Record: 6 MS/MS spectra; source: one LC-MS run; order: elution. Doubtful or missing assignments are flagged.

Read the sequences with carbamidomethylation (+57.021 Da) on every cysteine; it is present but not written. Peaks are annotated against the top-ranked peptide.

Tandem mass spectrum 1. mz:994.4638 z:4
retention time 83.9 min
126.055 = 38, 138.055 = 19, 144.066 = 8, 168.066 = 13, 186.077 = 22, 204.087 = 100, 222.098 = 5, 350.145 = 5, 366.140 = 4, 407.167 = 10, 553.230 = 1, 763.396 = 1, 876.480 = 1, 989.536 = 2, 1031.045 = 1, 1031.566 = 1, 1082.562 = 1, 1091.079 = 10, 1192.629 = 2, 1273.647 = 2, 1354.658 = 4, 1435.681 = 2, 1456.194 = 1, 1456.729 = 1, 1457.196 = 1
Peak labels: no ion series assigned
Possible identities: unidentified

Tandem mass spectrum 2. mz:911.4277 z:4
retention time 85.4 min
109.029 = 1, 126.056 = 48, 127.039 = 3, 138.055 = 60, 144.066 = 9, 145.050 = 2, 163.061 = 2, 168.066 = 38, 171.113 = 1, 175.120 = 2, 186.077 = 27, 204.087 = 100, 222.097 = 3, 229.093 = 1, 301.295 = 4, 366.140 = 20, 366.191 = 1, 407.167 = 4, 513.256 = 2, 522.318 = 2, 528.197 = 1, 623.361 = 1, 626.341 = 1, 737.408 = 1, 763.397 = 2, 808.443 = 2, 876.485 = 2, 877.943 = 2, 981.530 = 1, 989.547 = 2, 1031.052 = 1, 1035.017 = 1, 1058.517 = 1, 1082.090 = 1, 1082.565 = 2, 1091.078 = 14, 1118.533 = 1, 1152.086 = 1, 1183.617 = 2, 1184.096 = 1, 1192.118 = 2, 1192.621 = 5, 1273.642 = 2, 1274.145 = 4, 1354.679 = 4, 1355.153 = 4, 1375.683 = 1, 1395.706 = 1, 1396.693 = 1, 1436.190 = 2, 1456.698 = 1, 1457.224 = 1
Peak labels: no ion series assigned
Possible identities: not identified

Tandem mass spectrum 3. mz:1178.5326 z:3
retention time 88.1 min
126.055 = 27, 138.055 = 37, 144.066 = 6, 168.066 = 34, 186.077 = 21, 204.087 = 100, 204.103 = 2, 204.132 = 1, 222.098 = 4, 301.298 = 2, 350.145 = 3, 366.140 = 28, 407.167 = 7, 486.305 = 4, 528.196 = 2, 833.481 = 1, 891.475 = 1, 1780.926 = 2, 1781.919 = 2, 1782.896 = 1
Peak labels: no ion series assigned
Possible identities: no confident match

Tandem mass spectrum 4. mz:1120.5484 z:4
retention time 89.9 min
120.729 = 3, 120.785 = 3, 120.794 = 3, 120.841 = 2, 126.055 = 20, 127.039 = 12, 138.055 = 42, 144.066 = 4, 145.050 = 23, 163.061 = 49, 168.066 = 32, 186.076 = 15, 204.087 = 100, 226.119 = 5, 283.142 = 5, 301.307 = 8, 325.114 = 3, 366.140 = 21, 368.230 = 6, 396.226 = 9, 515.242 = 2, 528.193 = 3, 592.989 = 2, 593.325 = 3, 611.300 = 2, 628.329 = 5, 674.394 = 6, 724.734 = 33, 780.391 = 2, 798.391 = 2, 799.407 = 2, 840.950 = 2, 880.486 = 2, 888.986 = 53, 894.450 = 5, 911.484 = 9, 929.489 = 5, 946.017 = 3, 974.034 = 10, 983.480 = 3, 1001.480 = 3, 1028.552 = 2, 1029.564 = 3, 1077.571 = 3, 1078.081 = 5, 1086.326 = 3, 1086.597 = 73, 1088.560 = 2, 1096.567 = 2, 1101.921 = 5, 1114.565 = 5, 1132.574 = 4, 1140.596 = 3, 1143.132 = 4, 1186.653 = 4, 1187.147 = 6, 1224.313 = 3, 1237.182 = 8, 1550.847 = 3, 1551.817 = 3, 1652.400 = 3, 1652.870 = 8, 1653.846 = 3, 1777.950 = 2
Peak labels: 674.394 = y6+ | 888.986 = y16++ | 592.989 = y16+++ | 974.034 = y18++ +GL | 1086.597 = y20++ +PQ | 724.734 = y20+++ | 1143.132 = y21++ +I | 1186.653 = y22++ +S | 1237.182 = y23++ +T | 515.242 = b5+ | 628.329 = b6+ +I | 929.489 = b9+ +TSI | 880.486 = y16-NH3++ | 1029.564 = y19-NH3++ | 1077.571 = y20-H2O++ | 1078.081 = y20-NH3++ | 611.300 = b6-NH3+ | 798.391 = b8-H2O+ | 911.484 = b9-H2O+ | 138.055 = HexNAc fragment oxonium | 144.066 = HexNAc fragment oxonium | 168.066 = HexNAc-2H2O oxonium | 186.076 = HexNAc-H2O oxonium | 204.087 = HexNAc oxonium | 366.140 = HexHexNAc oxonium | 528.193 = Hex2HexNAc oxonium | 1101.921 = Y1+++ | 1550.847 = Y0++ | 1652.400 = Y1++ | 226.119 = PQ internal | 283.142 = PQG internal | 396.226 = IPQG internal | 593.325 = y16+++ isotope | 1187.147 = y22++ isotope
Possible identities:
#1 IADTNITSIPQGLPPSLTELHLDGNKISR plus an N-glycan near 1379 Da; its composition is open, probability 0.90

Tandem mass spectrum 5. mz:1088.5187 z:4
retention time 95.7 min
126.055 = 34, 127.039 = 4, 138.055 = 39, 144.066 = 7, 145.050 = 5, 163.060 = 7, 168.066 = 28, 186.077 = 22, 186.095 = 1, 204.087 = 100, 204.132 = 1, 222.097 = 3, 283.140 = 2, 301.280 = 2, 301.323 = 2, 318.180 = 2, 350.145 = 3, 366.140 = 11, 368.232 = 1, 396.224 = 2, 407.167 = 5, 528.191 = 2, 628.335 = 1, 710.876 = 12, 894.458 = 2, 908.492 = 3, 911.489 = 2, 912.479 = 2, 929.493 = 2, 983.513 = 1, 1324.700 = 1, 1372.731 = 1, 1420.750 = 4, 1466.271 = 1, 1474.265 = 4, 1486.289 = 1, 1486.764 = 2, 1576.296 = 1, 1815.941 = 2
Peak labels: no ion series assigned
Possible identities: no peptide assigned

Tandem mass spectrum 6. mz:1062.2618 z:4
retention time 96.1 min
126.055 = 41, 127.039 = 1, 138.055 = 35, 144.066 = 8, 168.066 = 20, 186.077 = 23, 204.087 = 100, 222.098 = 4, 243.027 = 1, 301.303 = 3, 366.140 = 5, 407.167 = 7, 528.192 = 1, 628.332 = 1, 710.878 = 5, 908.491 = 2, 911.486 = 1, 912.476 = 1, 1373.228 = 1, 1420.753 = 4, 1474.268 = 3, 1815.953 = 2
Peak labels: no ion series assigned
Possible identities: unidentified

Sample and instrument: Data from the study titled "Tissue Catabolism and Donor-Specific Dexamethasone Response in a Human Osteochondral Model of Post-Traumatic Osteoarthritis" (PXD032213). Organism of origin: Homo sapiens. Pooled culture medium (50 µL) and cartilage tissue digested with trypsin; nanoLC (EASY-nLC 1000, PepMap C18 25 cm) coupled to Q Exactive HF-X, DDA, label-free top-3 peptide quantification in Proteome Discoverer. Sample conditions: material: articular cartilage; clinical group: normal (Collins grade 0-1); treatment: no treatment; time: 21 days culture; medium: low-glucose phenol red-free DMEM. Peptides were produced with trypsin as the protease. Recorded with HCD fragmentation (instrument: Q Exactive HF-X).